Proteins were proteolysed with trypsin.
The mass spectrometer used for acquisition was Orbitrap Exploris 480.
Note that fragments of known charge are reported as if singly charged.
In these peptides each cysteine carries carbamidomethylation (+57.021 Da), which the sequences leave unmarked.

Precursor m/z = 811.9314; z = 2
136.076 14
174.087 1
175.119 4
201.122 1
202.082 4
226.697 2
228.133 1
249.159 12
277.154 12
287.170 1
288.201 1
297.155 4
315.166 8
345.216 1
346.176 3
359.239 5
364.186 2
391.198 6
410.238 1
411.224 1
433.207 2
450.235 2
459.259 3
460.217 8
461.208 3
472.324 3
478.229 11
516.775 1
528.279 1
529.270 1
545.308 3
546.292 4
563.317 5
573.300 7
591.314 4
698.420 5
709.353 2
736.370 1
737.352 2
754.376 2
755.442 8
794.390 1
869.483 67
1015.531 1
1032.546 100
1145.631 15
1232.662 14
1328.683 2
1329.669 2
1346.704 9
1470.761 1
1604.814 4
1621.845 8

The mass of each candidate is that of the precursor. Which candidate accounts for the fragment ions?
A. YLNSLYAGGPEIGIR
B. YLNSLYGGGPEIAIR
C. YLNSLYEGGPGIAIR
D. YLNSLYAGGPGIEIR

B, sequence YLNSLYGGGPEIAIR.

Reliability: 99%
Assignments: 175.119 (y1), 288.201 (y2), 359.239 (y3), 472.324 (y4), 698.420 (y6), 755.442 (y7), 869.483 (y9), 1032.546 (y10), 516.775 (y10^2+), 1145.631 (y11), 1232.662 (y12), 1346.704 (y13), 277.154 (b2), 391.198 (b3), 478.229 (b4), 591.314 (b5), 754.376 (b6), 1328.683 (y13-18), 1329.669 (y13-17), 460.217 (b4-18), 573.300 (b5-18), 736.370 (b6-18), 737.352 (b6-17), 249.159 (a2), 450.235 (a4), 563.317 (a5), 174.087 (internal-NS-28), 201.122 (internal-SL), 202.082 (internal-NS), 228.133 (internal-LN), 297.155 (internal-LNS-18), 315.166 (internal-LNS), 346.176 (internal-SLY-18), 364.186 (internal-SLY), 411.224 (internal-PEIA), 136.076 (immonium Y)